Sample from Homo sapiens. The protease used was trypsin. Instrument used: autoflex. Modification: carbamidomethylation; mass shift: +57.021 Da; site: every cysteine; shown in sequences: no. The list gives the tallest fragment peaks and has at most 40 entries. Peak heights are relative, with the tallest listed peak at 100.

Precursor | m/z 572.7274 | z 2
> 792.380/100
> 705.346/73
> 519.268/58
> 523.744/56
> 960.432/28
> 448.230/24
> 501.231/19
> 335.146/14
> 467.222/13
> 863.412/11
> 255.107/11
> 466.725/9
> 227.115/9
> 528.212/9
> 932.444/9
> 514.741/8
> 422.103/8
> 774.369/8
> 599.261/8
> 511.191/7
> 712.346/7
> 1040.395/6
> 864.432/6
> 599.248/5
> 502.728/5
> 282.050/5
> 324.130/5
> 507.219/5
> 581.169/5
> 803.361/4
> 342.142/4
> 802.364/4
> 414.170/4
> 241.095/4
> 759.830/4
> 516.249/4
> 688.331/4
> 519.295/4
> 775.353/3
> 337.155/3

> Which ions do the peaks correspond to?
y2 +CR at 335.146; y3 +L at 448.230; y4 +A at 519.268; y5 +W at 705.346; y6 +S at 792.380; y7 +A at 863.412; b2 +NS[+79.9663] at 282.050; y6-H2O at 774.369; y6-NH3 at 775.353; y8-H3PO4 at 932.444; y8-H3PO4^2 at 466.725; b3-H3PO4 at 255.107; b4-H3PO4 at 342.142; b4-H2O at 422.103; b5-H3PO4 at 528.212; b6-H3PO4 at 599.261; b7-H3PO4 at 712.346; precursor-H3PO4^2 at 523.744

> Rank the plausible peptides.
#1 NS[+79.9663]ASWALCR - 0.99

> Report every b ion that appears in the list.
b2.

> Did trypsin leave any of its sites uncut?
None present.